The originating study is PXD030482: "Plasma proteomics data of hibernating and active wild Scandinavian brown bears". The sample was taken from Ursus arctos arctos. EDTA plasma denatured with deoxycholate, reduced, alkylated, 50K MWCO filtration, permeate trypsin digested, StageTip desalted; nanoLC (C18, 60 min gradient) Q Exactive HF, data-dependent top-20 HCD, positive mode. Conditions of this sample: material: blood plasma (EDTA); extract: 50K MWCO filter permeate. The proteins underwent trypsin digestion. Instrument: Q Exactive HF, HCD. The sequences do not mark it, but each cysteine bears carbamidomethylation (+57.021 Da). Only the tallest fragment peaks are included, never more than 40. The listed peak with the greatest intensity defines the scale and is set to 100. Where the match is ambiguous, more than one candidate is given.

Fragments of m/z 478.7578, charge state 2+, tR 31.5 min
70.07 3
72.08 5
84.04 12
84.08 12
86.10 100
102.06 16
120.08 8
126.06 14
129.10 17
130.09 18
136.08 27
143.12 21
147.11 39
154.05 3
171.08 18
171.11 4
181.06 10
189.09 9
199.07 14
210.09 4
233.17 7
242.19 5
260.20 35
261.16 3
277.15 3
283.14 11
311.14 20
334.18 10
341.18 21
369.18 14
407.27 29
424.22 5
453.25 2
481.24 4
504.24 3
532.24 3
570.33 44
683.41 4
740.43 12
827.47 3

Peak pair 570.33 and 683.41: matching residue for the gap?
For a gap of 113.08, the match is leucine or isoleucine (L/I), with residue mass 113.08.

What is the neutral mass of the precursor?
The value is 955.501 Da, the product of (m/z − 1.00728) and 2.

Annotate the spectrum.
y1 (147.11); y2 (260.20); y3 (407.27); y4 (570.33); y5 (683.41); y6 (740.43); y7 (827.47); y1-H2O (129.10); y1-NH3 (130.09); y2-H2O (242.19); y4-NH3++ (277.15); b2-H2O (199.07); b4-H2O (369.18); b5-H2O (532.24); a1 (102.06); a2 (189.09); GL-CO internal (143.12); GL internal (171.11); FL-CO internal (233.17); FL internal (261.16); YF-CO internal (283.14); YF internal (311.14); GLY internal (334.18); LYF internal (424.22); GLYF internal (481.24); immonium E-H2O (84.04); immonium K-NH3 (84.08); immonium L/I (86.10); immonium F (120.08); immonium Y (136.08)

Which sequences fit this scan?
1) ESGLYFLK	secure

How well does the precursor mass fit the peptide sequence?
The m/z should be 478.7580 in theory, so the error is -0.5 ppm.

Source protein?
Fibrinogen gamma chain (FGG, A0A452RFM3, Ursus americanus), residues 189 to 196; it is shared, with other genes numbering 1.

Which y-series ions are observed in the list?
y1, y2, y3, y4, y5, y6 and y7.